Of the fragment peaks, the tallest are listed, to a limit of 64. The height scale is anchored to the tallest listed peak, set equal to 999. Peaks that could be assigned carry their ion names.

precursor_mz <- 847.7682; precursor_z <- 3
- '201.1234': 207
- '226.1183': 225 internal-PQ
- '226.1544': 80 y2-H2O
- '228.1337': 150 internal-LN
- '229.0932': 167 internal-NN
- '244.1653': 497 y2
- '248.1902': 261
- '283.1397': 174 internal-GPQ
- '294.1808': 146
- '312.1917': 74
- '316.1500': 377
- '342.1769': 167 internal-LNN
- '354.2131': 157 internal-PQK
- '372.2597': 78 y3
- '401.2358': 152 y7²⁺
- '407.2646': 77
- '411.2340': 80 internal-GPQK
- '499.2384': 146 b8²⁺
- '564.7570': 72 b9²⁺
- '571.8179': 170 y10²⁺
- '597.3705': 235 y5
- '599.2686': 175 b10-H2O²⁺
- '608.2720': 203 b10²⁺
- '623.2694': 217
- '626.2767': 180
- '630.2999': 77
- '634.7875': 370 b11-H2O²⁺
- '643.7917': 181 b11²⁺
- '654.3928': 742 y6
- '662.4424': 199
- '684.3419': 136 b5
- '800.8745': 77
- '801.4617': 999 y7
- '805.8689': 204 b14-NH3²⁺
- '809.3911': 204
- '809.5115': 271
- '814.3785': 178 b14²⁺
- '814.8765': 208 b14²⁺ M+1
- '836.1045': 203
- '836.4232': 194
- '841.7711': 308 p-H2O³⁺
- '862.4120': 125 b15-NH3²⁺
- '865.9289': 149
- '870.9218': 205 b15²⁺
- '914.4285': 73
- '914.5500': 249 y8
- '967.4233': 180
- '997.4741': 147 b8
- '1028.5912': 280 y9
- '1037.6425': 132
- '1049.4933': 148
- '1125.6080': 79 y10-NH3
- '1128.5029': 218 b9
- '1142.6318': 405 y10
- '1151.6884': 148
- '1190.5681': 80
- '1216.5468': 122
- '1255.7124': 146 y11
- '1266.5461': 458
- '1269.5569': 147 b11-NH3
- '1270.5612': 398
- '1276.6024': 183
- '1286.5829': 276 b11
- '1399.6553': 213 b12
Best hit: (+42.01)-QTQQRPTDMSALNNLFGPQKPK
Estimated confidence: near certain
Molecular formula: C109H177N33O35S | Calculated monoisotopic mass: 2540.2806 Da | Bond coverage: 13 of 21 | Source protein: SCY1-like protein 2 (SCYL2, Q6P3W7) | Position in protein: 829-850 | Neutral mass: 2540.283 Da

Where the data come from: Source species: Homo sapiens. The sample: strain: A549; material: cells; treatment: TNF-alpha; extract: FLAG-TNF receptor complex pull-down, in-gel digestion; method: SILAC labelling; fraction: 3. Protein cleavage by trypsin. Method used for fragmentation: HCD.